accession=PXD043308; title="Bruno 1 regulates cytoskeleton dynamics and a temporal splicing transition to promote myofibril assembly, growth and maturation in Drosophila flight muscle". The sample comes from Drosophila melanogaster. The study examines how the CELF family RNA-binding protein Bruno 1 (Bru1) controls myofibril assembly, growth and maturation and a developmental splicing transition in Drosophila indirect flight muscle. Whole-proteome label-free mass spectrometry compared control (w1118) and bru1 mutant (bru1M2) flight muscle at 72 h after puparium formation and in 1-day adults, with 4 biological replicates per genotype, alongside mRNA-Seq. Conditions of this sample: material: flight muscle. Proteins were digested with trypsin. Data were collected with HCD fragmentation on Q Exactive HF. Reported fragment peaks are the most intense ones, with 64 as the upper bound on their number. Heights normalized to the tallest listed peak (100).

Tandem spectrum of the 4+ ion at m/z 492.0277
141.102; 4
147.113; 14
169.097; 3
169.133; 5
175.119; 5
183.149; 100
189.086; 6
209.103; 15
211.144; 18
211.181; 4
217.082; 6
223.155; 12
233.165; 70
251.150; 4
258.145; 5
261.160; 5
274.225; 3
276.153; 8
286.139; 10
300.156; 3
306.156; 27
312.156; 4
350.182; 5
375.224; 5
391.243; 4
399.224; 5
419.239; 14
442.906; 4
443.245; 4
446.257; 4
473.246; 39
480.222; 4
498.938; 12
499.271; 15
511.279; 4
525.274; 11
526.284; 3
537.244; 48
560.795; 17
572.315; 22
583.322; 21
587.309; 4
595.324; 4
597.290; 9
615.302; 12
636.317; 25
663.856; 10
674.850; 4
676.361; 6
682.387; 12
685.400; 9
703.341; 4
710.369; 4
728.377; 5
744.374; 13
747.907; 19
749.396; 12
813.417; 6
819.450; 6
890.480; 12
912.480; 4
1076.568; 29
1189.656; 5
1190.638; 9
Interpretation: FLPIPAHIWAHVHAVEK
Estimated confidence: near certain, 99%
Modified residues: none
Chemical formula: C96H141N25O20
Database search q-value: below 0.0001
Protein's organism: Drosophila melanogaster
Precursor neutral mass: 1964.082 Da
Assignments:
a2	233.165
y9	1076.568
int(PAH)	306.156
y5	583.322
y13^2	747.907
y13^3 M+1	499.271
int(IPAH)	419.239
y1	147.113
y13^3	498.938
y6	682.387
y8	890.480
y11^2	663.856
y2	276.153
int(PAHIWA)	676.361
y7	819.450
y3	375.224
y10	1189.656
b2	261.160
y2-H2O	258.145
y11^3 M+1	443.245
y11^3	442.906
y10^2	595.324
y4	446.257
int(AVE)	300.156
Another precursor seems to contribute: SEIGEVLLVGGM(+15.99)TR (3+), giving y1 175.119, b2 217.082, y4 480.222, y5 537.244, b6 615.302, y6 636.317, b7 728.377, y7 749.396